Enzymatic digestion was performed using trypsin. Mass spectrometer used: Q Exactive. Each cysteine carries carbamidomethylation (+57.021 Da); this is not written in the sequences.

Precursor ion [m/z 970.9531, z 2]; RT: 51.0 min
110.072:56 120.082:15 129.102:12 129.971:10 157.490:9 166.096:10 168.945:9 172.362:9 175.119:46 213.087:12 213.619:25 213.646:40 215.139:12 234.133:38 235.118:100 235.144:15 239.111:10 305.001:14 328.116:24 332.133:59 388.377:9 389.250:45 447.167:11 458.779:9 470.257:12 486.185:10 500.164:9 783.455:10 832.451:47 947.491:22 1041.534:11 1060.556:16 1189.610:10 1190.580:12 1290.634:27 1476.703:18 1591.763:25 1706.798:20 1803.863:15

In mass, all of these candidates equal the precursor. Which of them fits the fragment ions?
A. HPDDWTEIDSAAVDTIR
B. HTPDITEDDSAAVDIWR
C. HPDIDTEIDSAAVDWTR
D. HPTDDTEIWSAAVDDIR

Option: A; peptide: HPDDWTEIDSAAVDTIR.

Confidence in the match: 99%
Peak identities: 110.072 Imm-H, 175.119 y1, 213.087 int PD, 215.139 int TI, 235.118 b2, 328.116 int PDD, 332.133 b3-H2O, 389.250 y3, 447.167 b4-H2O, 832.451 y8, 947.491 y9, 1060.556 y10, 1189.610 y11, 1290.634 y12, 1476.703 y13, 1591.763 y14, 1706.798 y15, 1803.863 y16